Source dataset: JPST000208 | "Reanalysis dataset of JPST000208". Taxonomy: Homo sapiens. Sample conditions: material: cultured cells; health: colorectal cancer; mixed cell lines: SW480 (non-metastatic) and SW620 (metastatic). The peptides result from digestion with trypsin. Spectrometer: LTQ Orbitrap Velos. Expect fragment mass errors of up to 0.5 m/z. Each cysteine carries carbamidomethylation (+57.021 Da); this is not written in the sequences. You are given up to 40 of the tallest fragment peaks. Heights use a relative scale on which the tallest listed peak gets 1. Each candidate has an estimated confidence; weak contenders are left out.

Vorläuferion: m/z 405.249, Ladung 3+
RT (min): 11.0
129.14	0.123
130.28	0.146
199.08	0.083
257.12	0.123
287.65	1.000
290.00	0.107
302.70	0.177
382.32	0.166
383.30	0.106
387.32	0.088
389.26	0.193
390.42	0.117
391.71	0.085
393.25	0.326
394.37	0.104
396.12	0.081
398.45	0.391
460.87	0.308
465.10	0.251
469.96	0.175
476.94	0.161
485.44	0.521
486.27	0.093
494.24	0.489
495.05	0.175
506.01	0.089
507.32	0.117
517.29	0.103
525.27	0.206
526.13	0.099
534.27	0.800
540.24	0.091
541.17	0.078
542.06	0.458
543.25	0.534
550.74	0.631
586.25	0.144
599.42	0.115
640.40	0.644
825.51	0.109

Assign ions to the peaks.
389.26 = y3, 517.29 = y4, 287.65 = y5^2+, 494.24 = y8^2+, 550.74 = y9^2+, 640.40 = b5, 825.51 = b7, 469.96 = b8^2+, 534.27 = b9^2+, 129.14 = y1-H2O, 460.87 = b8-H2O^2+, 525.27 = b9-H2O^2+, 199.08 = a2

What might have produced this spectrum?
#1 LLRQEGKLEK: very high, 99%

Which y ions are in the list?
y3, y4, y5, y8 and y9.

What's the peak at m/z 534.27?
What appears at m/z 534.27 is b9^2+, namely the first 9 residues (LLRQEGKLE), charge 2+.

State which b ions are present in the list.
b5, b7, b8 and b9.